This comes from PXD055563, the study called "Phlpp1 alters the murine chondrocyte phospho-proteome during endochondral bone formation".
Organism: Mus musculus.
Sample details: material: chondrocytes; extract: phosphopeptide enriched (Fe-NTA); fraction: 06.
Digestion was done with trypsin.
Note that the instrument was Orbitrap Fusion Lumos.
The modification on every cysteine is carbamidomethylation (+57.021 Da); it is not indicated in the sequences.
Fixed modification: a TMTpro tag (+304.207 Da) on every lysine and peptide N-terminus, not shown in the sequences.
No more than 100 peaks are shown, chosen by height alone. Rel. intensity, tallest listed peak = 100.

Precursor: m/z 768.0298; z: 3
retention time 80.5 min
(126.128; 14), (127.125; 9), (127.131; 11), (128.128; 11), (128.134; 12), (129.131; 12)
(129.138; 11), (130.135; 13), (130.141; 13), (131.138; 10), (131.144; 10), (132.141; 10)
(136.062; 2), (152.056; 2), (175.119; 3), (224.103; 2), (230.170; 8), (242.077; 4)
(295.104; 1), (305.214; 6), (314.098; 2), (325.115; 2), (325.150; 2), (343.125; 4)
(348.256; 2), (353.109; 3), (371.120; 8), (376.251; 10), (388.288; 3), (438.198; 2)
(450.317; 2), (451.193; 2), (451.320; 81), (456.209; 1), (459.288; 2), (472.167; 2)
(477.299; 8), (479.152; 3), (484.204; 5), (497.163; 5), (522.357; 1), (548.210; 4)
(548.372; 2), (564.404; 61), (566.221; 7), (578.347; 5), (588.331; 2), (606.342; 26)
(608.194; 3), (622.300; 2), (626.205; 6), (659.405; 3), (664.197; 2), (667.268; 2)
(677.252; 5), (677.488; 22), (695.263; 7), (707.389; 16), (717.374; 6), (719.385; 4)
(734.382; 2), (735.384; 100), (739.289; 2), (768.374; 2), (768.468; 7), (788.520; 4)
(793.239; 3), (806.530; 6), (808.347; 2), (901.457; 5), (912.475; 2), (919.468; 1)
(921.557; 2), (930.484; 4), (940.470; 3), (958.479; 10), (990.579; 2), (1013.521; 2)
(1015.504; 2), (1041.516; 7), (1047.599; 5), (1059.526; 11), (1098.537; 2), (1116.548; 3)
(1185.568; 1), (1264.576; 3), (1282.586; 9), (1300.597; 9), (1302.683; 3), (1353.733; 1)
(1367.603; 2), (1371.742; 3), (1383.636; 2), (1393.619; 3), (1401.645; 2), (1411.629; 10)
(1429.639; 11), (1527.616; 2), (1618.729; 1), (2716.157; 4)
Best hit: ATEEPS[Phospho]GTGS[Phospho]DELIK, 90%; else ATEEPSGT[Phospho]GS[Phospho]DELIK, 10%
These differ only in where the modification sits.
PTMs: phosphorylation on S6 and phosphorylation on S10 | Chemical formula: C79[13C]14H156N18[15N]4O40P2 | Intensity explained: 70% | Bond coverage: 9 of 14 | From protein: Caveolae-associated protein 1 (Cavin1, O54724) | Observed mass: 2301.068 Da | Residues the ladder does not order: P5-S10
Ions assigned (top candidate):
  451.320 y1
  564.404 y2
  677.488 y3
  806.530 y4
  921.557 y5
  376.251 b1
  477.299 b2
  606.342 b3
  735.384 b4
  788.520 y4-18
  990.579 y6-98
  1047.599 y7-98
  459.288 b2-18
  588.331 b3-18
  717.374 b4-18
  901.457 b6-98
  958.479 b7-98
  1059.526 b8-98
  1116.548 b9-98
  1527.616 b12-98
  348.256 a1
  578.347 a3
  707.389 a4
  305.214 tag ion
  126.128 reporter
  127.125 reporter
  127.131 reporter
  128.128 reporter
  128.134 reporter
  129.131 reporter
  129.138 reporter
  130.135 reporter
  130.141 reporter
  131.138 reporter
  131.144 reporter
  132.141 reporter